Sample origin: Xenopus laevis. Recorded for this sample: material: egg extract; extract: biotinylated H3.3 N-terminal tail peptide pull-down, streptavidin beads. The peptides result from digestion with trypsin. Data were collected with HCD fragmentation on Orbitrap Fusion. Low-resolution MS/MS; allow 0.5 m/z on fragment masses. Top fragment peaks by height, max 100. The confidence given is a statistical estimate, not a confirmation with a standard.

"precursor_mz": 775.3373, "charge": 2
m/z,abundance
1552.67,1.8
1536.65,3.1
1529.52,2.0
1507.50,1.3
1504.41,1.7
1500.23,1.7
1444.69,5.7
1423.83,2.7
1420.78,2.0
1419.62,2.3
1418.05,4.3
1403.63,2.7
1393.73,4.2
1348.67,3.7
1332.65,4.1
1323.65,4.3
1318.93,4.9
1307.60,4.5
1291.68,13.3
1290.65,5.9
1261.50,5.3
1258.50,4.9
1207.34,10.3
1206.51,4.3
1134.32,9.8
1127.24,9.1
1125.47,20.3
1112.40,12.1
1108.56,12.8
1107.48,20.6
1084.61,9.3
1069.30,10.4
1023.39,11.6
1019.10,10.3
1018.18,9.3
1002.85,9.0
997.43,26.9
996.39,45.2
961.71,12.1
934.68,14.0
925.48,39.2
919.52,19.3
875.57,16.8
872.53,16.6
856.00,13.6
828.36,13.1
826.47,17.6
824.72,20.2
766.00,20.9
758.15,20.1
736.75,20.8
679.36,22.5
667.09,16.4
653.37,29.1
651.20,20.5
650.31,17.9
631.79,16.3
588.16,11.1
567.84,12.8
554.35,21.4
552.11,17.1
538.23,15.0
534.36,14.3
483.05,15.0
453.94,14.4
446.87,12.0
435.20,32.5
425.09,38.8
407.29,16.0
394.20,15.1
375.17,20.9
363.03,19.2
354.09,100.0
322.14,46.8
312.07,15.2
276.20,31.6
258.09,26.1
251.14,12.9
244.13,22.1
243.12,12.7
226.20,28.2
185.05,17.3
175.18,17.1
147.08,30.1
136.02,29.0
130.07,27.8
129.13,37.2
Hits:
- (pyro)-QNQAEAEEEYVEK (confident)
PTMs: cyclisation to pyroglutamate on the N-terminus
Chemical formula: C65H96N16O28
Theoretical neutral mass: 1548.6580 Da
Precursor mass error: +1.3 ppm
Intensity explained: 42%
Backbone bonds with an ion: 10 of 12
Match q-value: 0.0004
Neutral mass: 1548.660 Da
Order taken from the database: Q1-N2
Peak assignments: 129.13 y1-H2O | 136.02 Y immonium | 147.08 y1 | 226.20 b2 | 258.09 y2-H2O | 276.20 y2 | 354.09 b3 | 375.17 y3 | 407.29 b4-H2O | 425.09 b4 | 538.23 y4 | 554.35 b5 or y9-H2O++ | 650.31 y5-NH3 | 667.09 y5 | 925.48 y7 | 996.39 y8 | 997.43 y8 isotope | 1107.48 y9-H2O | 1108.56 y9-H2O isotope | 1125.47 y9 | 1307.60 y11-NH3 | 1403.63 b12